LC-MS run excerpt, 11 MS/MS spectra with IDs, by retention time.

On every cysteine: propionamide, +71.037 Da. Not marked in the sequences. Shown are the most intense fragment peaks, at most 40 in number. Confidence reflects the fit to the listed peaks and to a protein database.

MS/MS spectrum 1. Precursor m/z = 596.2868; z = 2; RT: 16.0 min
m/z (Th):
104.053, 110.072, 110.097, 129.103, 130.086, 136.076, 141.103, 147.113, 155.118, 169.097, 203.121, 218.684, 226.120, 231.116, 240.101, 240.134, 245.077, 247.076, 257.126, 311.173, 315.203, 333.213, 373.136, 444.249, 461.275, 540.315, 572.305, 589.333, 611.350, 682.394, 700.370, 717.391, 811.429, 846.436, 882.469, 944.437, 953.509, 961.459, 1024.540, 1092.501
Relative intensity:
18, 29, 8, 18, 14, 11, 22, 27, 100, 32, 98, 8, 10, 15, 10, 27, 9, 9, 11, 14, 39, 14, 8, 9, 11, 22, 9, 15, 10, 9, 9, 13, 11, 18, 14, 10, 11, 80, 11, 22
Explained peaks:
y1+ +K: 147.11
y3+ +SV: 333.21
y4+ +Q: 461.28
y5+ +Q: 589.33
y6+ +Q: 717.39
y7+ +E: 846.44
y8+ +D: 961.46
y9+ +M: 1092.50
b2+ +VM: 231.12
y1-H2O+: 129.10
y1-NH3+: 130.09
y3-H2O+: 315.20
y4-NH3+: 444.25
y5-NH3+: 572.31
y6-NH3+: 700.37
y8-NH3+: 944.44
a2+: 203.12
internal DE: 245.08
internal MD: 247.08
internal QQ: 257.13
internal DEQ: 373.14
imm M: 104.05
Putative peptide: VMDEQQQSVK 99%
Chemical formula: C48H82N14O19S
Bonds covered: 8 of 9
Measured neutral mass: 1190.559 Da
Residues whose order the peaks leave open: S8-V9

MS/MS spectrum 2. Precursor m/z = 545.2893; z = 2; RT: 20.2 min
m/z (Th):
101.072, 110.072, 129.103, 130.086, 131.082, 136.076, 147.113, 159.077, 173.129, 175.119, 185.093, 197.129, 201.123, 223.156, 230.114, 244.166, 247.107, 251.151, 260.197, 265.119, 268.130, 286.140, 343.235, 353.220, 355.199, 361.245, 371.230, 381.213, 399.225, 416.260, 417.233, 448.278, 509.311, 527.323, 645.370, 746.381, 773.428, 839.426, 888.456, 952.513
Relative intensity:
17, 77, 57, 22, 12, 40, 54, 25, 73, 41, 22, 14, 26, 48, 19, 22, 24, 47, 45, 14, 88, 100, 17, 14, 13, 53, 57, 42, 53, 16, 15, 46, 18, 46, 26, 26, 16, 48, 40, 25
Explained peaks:
y1+ +R: 175.12
y7+: 839.43
y8+ +L: 952.51
b2+ +HL: 251.15
a2+: 223.16
imm H: 110.07
imm Y: 136.08
Putative peptide: HLTYIESAR 90%
Chemical formula: C48H76N14O15
Bonds covered: 3 of 8
Measured neutral mass: 1088.564 Da
Residues whose order the peaks leave open: T3-A8

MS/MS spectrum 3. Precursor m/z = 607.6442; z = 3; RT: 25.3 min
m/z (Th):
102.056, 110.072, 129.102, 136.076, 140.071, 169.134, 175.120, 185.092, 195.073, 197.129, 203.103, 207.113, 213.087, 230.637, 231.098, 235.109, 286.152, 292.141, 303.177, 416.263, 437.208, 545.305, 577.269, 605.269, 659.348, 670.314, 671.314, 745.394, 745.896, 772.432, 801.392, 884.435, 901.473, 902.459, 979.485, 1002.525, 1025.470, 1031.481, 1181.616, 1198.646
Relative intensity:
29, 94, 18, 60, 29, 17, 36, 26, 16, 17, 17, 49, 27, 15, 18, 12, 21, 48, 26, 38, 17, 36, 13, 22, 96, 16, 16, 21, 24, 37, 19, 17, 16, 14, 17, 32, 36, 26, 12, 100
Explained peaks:
y1+ +R: 175.12
y2+ +Q: 303.18
y3+ +I: 416.26
y4+ +E: 545.31
y5+ +N: 659.35
y6+ +L: 772.43
y7+ +E: 901.47
y8+ +T: 1002.53
y10+ +PV: 1198.65
y13++ +PGH: 745.39
b2+ +ET: 231.10
y2-NH3+: 286.15
y10-NH3+: 1181.62
b2-H2O+: 213.09
b6-H2O+: 605.27
b8-H2O+: 801.39
b10-H2O+: 1031.48
a1+: 102.06
a2+: 203.10
internal PV-CO: 169.13
internal PV: 197.13
internal PGH: 292.14
imm H: 110.07
y13++ isotope: 745.90
Putative peptide: ETTPGHPVTELNEIQR 99%
Chemical formula: C77H125N23O28
Bonds covered: 11 of 15
Measured neutral mass: 1819.911 Da
Residues whose order the peaks leave open: E1-T2, P4-H6, P7-V8

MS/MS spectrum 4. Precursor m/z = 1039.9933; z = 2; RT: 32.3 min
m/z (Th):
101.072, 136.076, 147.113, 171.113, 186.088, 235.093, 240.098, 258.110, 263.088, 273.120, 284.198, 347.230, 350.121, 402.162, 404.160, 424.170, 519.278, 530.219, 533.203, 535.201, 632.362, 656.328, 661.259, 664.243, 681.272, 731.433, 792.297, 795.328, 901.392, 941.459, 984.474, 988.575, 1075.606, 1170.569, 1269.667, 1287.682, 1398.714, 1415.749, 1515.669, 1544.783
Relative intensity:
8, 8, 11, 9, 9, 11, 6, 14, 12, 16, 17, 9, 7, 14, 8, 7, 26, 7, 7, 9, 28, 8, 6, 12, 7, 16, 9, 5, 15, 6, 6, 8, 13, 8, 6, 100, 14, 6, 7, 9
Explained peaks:
y1+ +K: 147.11
y3+ +TV: 347.23
y5+ +GD: 519.28
y6+ +L: 632.36
y7+ +V: 731.43
y10+ +GSI: 988.58
y11+ +S: 1075.61
y13+ +PD: 1287.68
y14+ +Q: 1415.75
y15+ +E: 1544.78
b2+ +MM: 263.09
b3+ +S: 350.12
b5+ +GQ: 535.20
b6+ +E: 664.24
b7+ +Q: 792.30
y13-H2O+: 1269.67
y14-NH3+: 1398.71
a2+: 235.09
internal LG: 171.11
internal GQ: 186.09
internal QE-H2O: 240.10
internal QE: 258.11
internal SGQ: 273.12
internal SGQE: 402.16
internal MSGQ: 404.16
imm Q: 101.07
Putative peptide: MMSGQEQPDSGSIVLGDTVK 99%
Chemical formula: C85H143N23O33S2
Bonds covered: 12 of 19
Measured neutral mass: 2077.972 Da
Residues whose order the peaks leave open: G4-Q5, P8-D9, G11-I13, G16-D17, T18-V19

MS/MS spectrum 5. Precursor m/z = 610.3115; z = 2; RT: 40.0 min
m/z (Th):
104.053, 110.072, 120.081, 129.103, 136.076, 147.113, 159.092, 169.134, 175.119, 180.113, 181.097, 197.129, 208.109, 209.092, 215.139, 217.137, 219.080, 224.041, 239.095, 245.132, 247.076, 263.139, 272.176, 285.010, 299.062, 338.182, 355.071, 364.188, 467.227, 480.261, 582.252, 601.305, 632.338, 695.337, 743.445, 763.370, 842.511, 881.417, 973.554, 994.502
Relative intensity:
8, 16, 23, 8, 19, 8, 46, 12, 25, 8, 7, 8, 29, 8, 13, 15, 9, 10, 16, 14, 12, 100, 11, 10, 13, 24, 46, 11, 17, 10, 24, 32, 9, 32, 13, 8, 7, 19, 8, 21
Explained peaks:
y1+ +R: 175.12
y2+ +Y: 338.18
y3+ +E: 467.23
y4+ +D: 582.25
y5+ +L: 695.34
y6+ +W: 881.42
y7+ +L: 994.50
b2-H2O+: 208.11
b2-NH3+: 209.09
precursor-H2O++: 601.31
imm Y: 136.08
imm W: 159.09
Putative peptide: QPLWLDEYR 99%
Chemical formula: C57H82N14O16
Bonds covered: 7 of 8
Measured neutral mass: 1218.608 Da
Residues whose order the peaks leave open: Q1-P2

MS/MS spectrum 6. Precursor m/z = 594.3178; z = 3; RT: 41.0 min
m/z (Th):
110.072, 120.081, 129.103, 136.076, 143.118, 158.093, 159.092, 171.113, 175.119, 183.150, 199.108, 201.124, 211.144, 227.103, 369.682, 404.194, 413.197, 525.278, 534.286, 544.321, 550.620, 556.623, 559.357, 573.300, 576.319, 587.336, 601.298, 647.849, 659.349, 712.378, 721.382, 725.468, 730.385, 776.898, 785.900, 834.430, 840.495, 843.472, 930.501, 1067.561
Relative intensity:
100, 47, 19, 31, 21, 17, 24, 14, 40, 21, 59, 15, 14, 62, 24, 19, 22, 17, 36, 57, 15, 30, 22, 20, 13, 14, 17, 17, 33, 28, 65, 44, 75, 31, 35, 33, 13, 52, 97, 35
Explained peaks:
y1+ +R: 175.12
y4+ +LQQ: 544.32
y5+ +D: 659.35
y6+ +A: 730.39
y7+ +L: 843.47
y8+ +S: 930.50
y9+ +H: 1067.56
y9++: 534.29
y12++ +GGL: 647.85
y13++ +F: 721.38
y14++ +E: 785.90
y15++ +P: 834.43
y15+++: 556.62
b2+ +IP: 211.14
b6+: 601.30
y1-NH3+: 158.09
y6-H2O+: 712.38
y9-H2O++: 525.28
y14-H2O++: 776.90
a2+: 183.15
a6+: 573.30
internal GL-CO: 143.12
internal GL: 171.11
internal PE-CO: 199.11
internal SL: 201.12
internal PE: 227.10
imm H: 110.07
imm F: 120.08
Putative peptide: IPEFGGLHSLADLQQR 99%
Chemical formula: C79H125N23O24
Bonds covered: 12 of 15
Measured neutral mass: 1779.932 Da
Residues whose order the peaks leave open: L13-Q15

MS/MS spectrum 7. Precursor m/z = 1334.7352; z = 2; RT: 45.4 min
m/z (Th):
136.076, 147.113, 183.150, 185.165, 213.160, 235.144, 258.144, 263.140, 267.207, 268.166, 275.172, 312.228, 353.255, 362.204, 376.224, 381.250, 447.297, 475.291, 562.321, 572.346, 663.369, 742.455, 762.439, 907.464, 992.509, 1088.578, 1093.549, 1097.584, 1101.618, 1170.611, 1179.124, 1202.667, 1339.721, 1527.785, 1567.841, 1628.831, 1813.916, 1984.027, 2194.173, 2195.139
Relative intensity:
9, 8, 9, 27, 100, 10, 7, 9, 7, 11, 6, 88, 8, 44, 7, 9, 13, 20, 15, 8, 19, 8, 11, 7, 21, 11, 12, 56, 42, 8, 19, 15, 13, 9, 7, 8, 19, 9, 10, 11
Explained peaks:
y1+ +K: 147.11
y2+ +Q: 275.17
y3+ +S: 362.20
y5+ +SI: 562.32
y6+ +T: 663.37
y7+ +V: 762.44
y10+ +PLE: 1101.62
y11+ +T: 1202.67
y12+ +H: 1339.72
y14+ +GM: 1527.79
y15+ +T: 1628.83
y17+ +GQ: 1813.92
y17++: 907.46
y19+ +GI: 1984.03
y19++: 992.51
y22++ +YPI: 1179.12
b2+ +VI: 213.16
b3+ +V: 312.23
b4+ +Y: 475.29
b5+ +P: 572.35
b7+ +IG: 742.46
b15+: 1567.84
b21+: 2194.17
b21++: 1097.58
y2-NH3+: 258.14
y22-NH3++: 1170.61
b21-H2O++: 1088.58
a2+: 185.17
a4+: 447.30
internal VY-CO: 235.14
internal VY: 263.14
internal PIG: 268.17
internal IVY: 376.22
internal PIGI: 381.25
imm Y: 136.08
Putative peptide: VIVYPIGIGQTGMHTPLEVTSISQK 90%
Chemical formula: C120H198N30O36S
Bonds covered: 19 of 24
Measured neutral mass: 2667.456 Da
Residues whose order the peaks leave open: V1-I2, G9-Q10, G12-M13, P16-E18

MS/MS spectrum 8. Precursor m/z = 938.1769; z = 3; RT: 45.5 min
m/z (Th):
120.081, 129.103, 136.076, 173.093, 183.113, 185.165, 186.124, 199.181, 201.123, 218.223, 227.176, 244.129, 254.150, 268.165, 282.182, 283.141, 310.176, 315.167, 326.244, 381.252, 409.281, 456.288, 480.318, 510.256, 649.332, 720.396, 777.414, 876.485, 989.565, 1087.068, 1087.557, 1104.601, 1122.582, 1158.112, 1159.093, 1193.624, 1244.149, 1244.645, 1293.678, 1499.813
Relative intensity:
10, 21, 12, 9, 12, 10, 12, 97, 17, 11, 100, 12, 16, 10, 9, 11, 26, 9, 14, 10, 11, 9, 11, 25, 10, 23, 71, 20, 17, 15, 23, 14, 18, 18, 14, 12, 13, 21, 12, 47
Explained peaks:
y2+ +YK: 310.18
y4+ +AE: 510.26
y6+ +PI: 720.40
y7+ +G: 777.41
y8+ +V: 876.49
y9+ +L: 989.57
y10+ +D: 1104.60
y14+: 1499.81
y22++: 1122.58
y23++ +A: 1158.11
y24++ +A: 1193.62
y25++ +T: 1244.15
y26++ +V: 1293.68
b2+ +LI: 227.18
b3+ +V: 326.24
y1-H2O+: 129.10
y10-NH3+: 1087.56
b4-H2O+: 409.28
b5-H2O+: 480.32
b23-NH3++: 1087.07
a2+: 199.18
internal TA: 173.09
internal VT-H2O: 183.11
internal GK: 186.12
internal VT: 201.12
internal TAA: 244.13
internal VGP: 254.15
internal GPI: 268.17
internal PIA: 282.18
internal PNA: 283.14
imm Y: 136.08
y25++ isotope: 1244.65
Putative peptide: LIVTAATNGATDGKPNALDLVGPIAEYK 90%
Chemical formula: C125H206N32O41
Bonds covered: 13 of 27
Measured neutral mass: 2811.509 Da
Residues whose order the peaks leave open: T7-K14, P15-L18, P23-I24, A25-E26, Y27-K28

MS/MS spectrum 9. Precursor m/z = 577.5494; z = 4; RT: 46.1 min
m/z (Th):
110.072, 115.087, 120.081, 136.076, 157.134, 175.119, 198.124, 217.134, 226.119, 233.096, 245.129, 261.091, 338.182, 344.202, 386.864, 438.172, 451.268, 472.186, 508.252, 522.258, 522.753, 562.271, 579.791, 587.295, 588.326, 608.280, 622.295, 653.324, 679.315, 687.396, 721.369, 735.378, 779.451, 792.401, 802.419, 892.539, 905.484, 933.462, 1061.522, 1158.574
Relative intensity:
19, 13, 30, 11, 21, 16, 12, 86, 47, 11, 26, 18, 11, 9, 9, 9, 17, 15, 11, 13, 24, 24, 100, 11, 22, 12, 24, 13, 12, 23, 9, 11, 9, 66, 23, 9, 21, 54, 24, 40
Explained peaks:
y1+ +R: 175.12
y2+ +Y: 338.18
y3+ +L: 451.27
y4+ +H: 588.33
y5+ +V: 687.40
y5++: 344.20
y6+ +D: 802.42
y7+ +M: 933.46
y8+ +Q: 1061.52
y9+ +P: 1158.57
y9++: 579.79
y9+++: 386.86
y10++ +F: 653.32
b5+: 508.25
b6+ +N: 622.30
b7+ +I: 735.38
b8+ +G: 792.40
b9+ +I: 905.48
y8-H2O++: 522.26
y8-NH3++: 522.75
a2+: 157.13
internal PQ-CO: 198.12
internal PF-CO: 217.13
internal PQ: 226.12
internal PF: 245.13
internal DAHN: 438.17
internal PQMD: 472.19
imm H: 110.07
imm F: 120.08
imm Y: 136.08
Putative peptide: ALDAHNIGIPFPQMDVHLYR 99%
Chemical formula: C105H159N29O28S
Bonds covered: 15 of 19
Measured neutral mass: 2306.168 Da
Residues whose order the peaks leave open: A1-H5

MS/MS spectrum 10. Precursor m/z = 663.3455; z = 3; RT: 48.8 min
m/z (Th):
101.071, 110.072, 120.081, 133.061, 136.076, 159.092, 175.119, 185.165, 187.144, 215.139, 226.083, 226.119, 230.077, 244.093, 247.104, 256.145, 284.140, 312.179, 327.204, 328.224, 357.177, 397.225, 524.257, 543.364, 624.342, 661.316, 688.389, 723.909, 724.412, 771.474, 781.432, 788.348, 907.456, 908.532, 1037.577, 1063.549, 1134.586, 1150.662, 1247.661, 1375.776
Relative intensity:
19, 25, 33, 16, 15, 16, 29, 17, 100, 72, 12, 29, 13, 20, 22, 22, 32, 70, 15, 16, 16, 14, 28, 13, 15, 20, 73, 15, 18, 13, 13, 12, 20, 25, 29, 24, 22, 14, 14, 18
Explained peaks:
y1+ +R: 175.12
y2+ +H: 312.18
y4+ +PD: 524.26
y5+ +H: 661.32
y7+ +FV: 907.46
y9+ +GV: 1063.55
y10+ +A: 1134.59
y11+ +L: 1247.66
y11++: 624.34
b2+ +QD: 244.09
b3+ +L: 357.18
b2-H2O+: 226.08
a1+: 101.07
internal PWL: 397.23
imm H: 110.07
imm F: 120.08
imm W: 159.09
Putative peptide: QDLTPWLAGVFVHPDHR 99%
Chemical formula: C92H134N26O24
Bonds covered: 10 of 16
Measured neutral mass: 1987.015 Da
Residues whose order the peaks leave open: Q1-D2, T4-W6, G9-V10, F11-V12, P14-D15

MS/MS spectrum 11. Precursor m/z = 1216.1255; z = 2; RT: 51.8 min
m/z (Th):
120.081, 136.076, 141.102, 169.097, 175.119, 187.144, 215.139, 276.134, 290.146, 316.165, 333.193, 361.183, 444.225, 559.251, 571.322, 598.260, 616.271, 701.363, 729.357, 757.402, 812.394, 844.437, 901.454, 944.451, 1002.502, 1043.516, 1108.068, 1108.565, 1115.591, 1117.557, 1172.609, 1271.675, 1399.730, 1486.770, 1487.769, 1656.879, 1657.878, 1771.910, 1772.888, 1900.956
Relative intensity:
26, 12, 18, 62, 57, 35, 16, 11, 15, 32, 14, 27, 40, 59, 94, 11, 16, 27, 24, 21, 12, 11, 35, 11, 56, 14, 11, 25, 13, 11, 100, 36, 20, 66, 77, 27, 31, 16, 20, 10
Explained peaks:
y1+ +R: 175.12
y2+ +D: 290.15
y3+ +A: 361.18
y5+ +PI: 571.32
y6+ +W: 757.40
y7+ +S: 844.44
y8+ +G: 901.45
y9+ +T: 1002.50
y10+ +I: 1115.59
y11+ +G: 1172.61
y12+ +V: 1271.68
y13+ +Q: 1399.73
y14+ +S: 1486.77
y16+ +GI: 1656.88
y17+ +D: 1771.91
internal PA-CO: 141.10
internal PA: 169.10
internal IT-CO: 187.14
internal IT: 215.14
imm Y: 136.08
y14+ isotope: 1487.77
y16+ isotope: 1657.88
Putative peptide: TVPAYQDGISQVGITGSWPIADR 90%
Chemical formula: C108H167N29O35
Bonds covered: 15 of 22
Measured neutral mass: 2430.236 Da
Residues whose order the peaks leave open: T1-Q6, G8-I9, P19-I20

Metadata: The proteins had been digested by trypsin. The instrument was Q Exactive.